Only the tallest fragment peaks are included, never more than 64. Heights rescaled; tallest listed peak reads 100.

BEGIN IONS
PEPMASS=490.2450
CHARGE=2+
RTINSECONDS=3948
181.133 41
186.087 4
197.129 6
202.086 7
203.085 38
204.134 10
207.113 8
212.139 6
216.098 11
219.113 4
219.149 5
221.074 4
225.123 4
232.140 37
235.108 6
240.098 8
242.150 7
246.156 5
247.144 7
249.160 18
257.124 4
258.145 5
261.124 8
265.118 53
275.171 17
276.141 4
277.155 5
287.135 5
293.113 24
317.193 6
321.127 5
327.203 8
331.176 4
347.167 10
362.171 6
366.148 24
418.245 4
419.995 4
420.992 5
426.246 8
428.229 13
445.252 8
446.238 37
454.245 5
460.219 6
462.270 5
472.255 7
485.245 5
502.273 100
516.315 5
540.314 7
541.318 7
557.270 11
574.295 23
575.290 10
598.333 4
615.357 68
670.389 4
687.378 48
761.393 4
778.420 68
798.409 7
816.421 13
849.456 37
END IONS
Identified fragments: {"232.140": "y2", "265.118": "a2", "293.113": "b2", "347.167": "y3", "428.229": "y4-18", "446.238": "y4", "557.270": "y5-17", "574.295": "y5", "687.378": "y6", "798.409": "y7-18", "816.421": "y7"}
Candidate sequences:
#1 YELQVDGR - 99%
Modified residues: none | Chemical formula: C42H66N12O15 | Explained intensity: 29% | Protein's organism: Chlorobaculum tepidum | Measured neutral mass: 978.475 Da | Order not shown by the fragments: G7-R8

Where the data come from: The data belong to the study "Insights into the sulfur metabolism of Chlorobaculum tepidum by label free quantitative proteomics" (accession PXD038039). Material from Chlorobaculum tepidum TLS was analysed. Recorded for this sample: material: whole cell lysate; time: 40 hours post incubation. The peptides result from digestion with trypsin. Ions fragmented via HCD.